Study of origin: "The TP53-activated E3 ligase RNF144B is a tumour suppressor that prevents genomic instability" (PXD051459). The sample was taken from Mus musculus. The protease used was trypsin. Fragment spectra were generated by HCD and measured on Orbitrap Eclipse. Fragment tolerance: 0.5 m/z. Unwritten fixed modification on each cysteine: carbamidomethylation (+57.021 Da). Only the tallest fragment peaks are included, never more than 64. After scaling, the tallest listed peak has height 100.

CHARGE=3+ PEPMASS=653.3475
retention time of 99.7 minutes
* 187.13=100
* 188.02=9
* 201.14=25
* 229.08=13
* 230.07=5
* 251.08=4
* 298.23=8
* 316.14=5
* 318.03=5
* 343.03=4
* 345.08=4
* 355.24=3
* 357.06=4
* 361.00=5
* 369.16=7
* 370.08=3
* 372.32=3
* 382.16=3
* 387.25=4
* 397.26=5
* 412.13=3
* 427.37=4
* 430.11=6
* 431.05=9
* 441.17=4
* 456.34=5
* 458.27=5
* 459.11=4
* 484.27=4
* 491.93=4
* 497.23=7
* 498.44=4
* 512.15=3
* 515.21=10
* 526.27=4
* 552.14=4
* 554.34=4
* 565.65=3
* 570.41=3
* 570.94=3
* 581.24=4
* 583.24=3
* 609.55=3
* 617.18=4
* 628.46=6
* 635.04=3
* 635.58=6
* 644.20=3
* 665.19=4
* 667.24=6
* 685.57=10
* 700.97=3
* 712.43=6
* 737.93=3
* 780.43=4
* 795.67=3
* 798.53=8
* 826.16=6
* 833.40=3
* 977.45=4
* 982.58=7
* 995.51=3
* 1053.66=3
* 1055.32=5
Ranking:
#1 DLSAAGIGLLAAATQSLSMPA 99%
Theoretical neutral mass: 1957.0190 Da | Mass error: +0.8 ppm | Cleavages seen: 10 of 20 | Precursor neutral mass: 1957.021 Da | Termini: one end was not made by the enzyme
Labelled peaks: 187.13 (y2 +PA); 318.03 (y3 +M); 229.08 (b2 +DL); 316.14 (b3 +S); 458.27 (b5 +AA); 515.21 (b6 +G); 685.57 (b8 +IG); 798.53 (b9 +L); 982.58 (b11 +LA); 1053.66 (b12 +A); 369.16 (b4-H2O); 497.23 (b6-H2O); 780.43 (b9-H2O); 201.14 (a2)